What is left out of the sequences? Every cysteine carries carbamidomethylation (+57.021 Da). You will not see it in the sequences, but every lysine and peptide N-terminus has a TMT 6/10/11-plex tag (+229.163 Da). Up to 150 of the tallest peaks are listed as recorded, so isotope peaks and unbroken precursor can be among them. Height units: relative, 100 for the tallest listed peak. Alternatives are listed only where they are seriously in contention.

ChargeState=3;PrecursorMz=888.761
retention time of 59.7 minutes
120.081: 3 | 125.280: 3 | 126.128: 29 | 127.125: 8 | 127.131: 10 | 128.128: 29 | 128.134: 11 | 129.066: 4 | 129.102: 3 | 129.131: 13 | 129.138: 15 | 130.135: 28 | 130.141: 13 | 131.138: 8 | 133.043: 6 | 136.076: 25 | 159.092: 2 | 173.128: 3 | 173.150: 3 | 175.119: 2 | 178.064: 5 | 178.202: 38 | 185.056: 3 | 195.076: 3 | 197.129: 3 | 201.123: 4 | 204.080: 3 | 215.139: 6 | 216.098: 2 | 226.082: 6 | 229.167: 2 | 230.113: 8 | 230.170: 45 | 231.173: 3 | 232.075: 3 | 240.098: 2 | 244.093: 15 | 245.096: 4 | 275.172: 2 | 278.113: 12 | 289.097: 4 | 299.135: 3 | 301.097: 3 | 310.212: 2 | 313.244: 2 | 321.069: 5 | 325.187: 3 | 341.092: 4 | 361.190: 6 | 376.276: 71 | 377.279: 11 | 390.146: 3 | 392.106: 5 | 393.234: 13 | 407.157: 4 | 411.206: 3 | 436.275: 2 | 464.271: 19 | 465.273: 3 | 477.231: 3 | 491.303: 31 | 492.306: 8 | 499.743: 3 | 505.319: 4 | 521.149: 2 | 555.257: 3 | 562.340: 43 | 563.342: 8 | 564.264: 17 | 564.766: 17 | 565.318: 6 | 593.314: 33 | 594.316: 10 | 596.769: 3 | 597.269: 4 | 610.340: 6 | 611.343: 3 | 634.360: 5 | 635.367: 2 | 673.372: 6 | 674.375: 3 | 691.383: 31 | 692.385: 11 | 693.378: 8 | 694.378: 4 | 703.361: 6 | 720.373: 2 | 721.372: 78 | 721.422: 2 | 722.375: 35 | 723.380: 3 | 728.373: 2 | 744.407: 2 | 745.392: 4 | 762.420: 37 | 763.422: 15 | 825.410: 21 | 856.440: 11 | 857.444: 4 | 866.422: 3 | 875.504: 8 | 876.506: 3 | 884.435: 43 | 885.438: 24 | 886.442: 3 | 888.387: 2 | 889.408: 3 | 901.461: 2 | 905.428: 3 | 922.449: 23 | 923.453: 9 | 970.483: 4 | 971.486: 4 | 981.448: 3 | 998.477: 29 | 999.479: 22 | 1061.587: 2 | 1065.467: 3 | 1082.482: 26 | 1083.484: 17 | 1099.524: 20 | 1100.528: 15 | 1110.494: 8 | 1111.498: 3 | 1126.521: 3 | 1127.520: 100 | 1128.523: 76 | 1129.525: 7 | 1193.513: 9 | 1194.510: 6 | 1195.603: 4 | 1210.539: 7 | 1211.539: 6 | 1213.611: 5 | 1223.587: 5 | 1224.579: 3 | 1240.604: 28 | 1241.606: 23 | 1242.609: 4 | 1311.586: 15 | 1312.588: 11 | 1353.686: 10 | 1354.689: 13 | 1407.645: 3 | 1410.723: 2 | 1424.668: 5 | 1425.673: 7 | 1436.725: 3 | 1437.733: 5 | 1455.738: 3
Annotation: 376.276: y1 | 491.303: y2 | 562.340: y3 | 691.383: y4 | 762.420: y5 | 922.449: y6 | 1082.482: y7 | 1210.539: y8 | 1311.586: y9 | 1424.668: y10 | 393.234: b1 | 464.271: b2 | 593.314: b3 | 721.372: b4 | 884.435: b5 | 998.477: b6 | 1127.520: b7 | 1240.604: b8 | 1353.686: b9 | 673.372: y4-H2O | 744.407: y5-H2O | 745.392: y5-NH3 | 905.428: y6-NH3 | 1193.513: y8-NH3 | 596.769: y8-H2O++ | 1407.645: y10-NH3 | 703.361: b4-H2O | 866.422: b5-H2O | 981.448: b6-NH3 | 1110.494: b7-NH3 | 1223.587: b8-NH3 | 1436.725: b10-H2O | 436.275: a2 | 565.318: a3 | 693.378: a4 | 856.440: a5 | 970.483: a6 | 1099.524: a7 | 197.129: int(LT-H2O) | 204.080: int(CA-CO) | 215.139: int(LT) | 216.098: int(NE-CO) | 226.082: int(NE-H2O) | 230.113: int(TQ) | 232.075: int(CA) | 244.093: int(NE) | 278.113: int(YN) | 289.097: int(QC) | 321.069: int(CC) | 390.146: int(TQC) | 392.106: int(CCA) | 407.157: int(YNE) | 521.149: int(CCAE) | 133.043: imm(C(cam)) | 136.076: imm(Y) | 230.170: intact tag | 126.128: tag reporter | 127.125: tag reporter | 127.131: tag reporter | 128.128: tag reporter | 128.134: tag reporter | 129.131: tag reporter | 129.138: tag reporter | 130.135: tag reporter | 130.141: tag reporter | 131.138: tag reporter | 231.173: intact tag iso1 | 245.096: int(NE) iso1 | 377.279: y1 iso1 | 465.273: b2 iso1 | 492.306: y2 iso1 | 563.342: y3 iso1 | 594.316: b3 iso1 | 597.269: y8-H2O++ iso1 | 674.375: y4-H2O iso1 | 692.385: y4 iso1 | 694.378: a4 iso1 | 722.375: b4 iso1 | 723.380: b4 iso2 | 763.422: y5 iso1 | 857.444: a5 iso1 | 885.438: b5 iso1 | 886.442: b5 iso2 | 923.453: y6 iso1 | 971.486: a6 iso1 | 999.479: b6 iso1 | 1083.484: y7 iso1 | 1100.528: a7 iso1 | 1111.498: b7-NH3 iso1 | 1128.523: b7 iso1 | 1129.525: b7 iso2 | 1194.510: y8-NH3 iso1 | 1211.539: y8 iso1 | 1241.606: b8 iso1 | 1242.609: b8 iso2 | 1312.588: y9 iso1 | 1354.689: b9 iso1 | 1425.673: y10 iso1 | 1437.733: b10-H2O iso1
Top hit: YAEQYNEILTQCCAEADK (firm)
PTMs: only the fixed ones
Elemental formula: C108[13C]8H180N26[15N]2O39S2
Bonds covered: 17 of 17
Protein match: Albumin (Alb, P07724)
Residues: 181-198
Species: Mus musculus
Neutral mass: 2663.261 Da
Stretches of unproven order: none

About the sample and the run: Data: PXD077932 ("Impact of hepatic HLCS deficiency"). The specimen is from Mus musculus. The sample: run type: fraction series; material: liver; genotype: Hlcs floxed; time: 24 h fasted; tmt mix: eGFP-injected control and iCre-injected Hlcs liver knockout; fraction: 16. Digestion protease: trypsin. The fragmentation method was HCD, and the measurements were made on Orbitrap Fusion Lumos.